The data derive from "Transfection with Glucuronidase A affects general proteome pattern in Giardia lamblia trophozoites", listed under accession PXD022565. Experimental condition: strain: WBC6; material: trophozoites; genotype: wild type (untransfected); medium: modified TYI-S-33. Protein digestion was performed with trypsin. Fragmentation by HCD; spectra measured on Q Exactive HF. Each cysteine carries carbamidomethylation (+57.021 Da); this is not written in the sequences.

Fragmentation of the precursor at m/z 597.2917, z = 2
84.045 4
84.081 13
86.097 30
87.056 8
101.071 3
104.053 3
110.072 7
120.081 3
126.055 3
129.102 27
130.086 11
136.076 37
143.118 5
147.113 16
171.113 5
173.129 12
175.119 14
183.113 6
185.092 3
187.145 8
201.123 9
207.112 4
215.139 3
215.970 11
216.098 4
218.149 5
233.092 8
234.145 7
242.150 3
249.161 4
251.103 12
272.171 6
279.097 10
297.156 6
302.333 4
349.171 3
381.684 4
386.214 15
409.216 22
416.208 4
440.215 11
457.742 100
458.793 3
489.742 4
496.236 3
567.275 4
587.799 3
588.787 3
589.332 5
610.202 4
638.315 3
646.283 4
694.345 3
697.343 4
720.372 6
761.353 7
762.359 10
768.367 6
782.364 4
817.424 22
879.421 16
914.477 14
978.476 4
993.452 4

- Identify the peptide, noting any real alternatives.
  1) VTNPGSAAFDSK (0.99)

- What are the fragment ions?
  147.11 y1, 234.15 y2, 349.17 y3, 496.24 y4, 567.28 y5, 638.32 y6, 782.36 y8, 879.42 y9, 440.22 y9²⁺, 993.45 y10, 201.12 b2, 129.10 y1-H2O, 130.09 y1-NH3, 183.11 b2-H2O, 297.16 b3-H2O, 173.13 a2, 588.79 precursor-NH3²⁺, 84.08 immonium K-NH3, 87.06 immonium N, 120.08 immonium F

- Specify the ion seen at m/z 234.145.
  Peak at m/z 234.145, assigned y2: the last 2 residues (SK), charge 1+.

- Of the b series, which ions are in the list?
  b2.